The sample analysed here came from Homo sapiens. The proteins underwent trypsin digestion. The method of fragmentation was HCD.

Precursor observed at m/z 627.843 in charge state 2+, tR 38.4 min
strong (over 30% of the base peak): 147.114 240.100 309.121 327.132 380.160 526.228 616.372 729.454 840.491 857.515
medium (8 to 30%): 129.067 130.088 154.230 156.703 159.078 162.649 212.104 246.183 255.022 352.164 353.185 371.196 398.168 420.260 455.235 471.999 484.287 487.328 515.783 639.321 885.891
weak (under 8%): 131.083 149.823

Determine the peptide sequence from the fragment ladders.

The precursor ion (m/z 627.843, charge 2+) has a neutral mass of 1253.671 Da.

y ions read from the C-terminal end; the starting point is water plus a proton (19.018):
y1 147.114: +128.096 = K
y2 246.183: +99.069 = V
y4 487.328: +241.145 = maybe L/I + Q; order not shown
y5 616.372: +129.044 = E
y6 729.454: +113.082 = L/I
y7 857.515: +128.061 = Q
What is left from the last y ion to MH+: 397.16 = a gap that this step does not resolve

b series from the N-terminal end, starting value H+ (1.007):
b(n) 240.100: +239.093 = a gap that this step does not resolve
b(n) 327.132: +87.032 = S
b(n) 398.168: +71.036 = A
b(n) 526.228: +128.060 = Q
b(n) 639.321: +113.093 = L/I

Result: [gap 239.093]SAQLE[gap 241.145]VK, incomplete where a mass is shown. Leu and Ile weigh the same, so both are written L.

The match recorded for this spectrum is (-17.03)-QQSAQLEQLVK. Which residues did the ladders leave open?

239.093 = (-17.03)-QQ (calculated 239.091)
241.145 = QL (calculated 241.143)
Total: 1253.662 Da calculated, 1253.671 Da from the precursor.

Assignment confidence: secure
Ion assignments: 729.454 (y6) | 309.121 (b3-H2O) | 327.132 (b3) | 240.100 (b2) | 380.160 (b4-H2O) | 857.515 (y7) | 840.491 (y7-NH3) | 616.372 (y5) | 147.114 (y1) | 526.228 (b5) | 398.168 (b4) | 639.321 (b6) | 371.196 (int(QLE)) | 130.088 (y1-NH3) | 487.328 (y4) | 420.260 (y7-H2O++) | 159.078 (int(SA)) | 246.183 (y2) | 212.104 (a2) | 353.185 (int(QLE-H2O)) | 131.083 (int(SA-CO))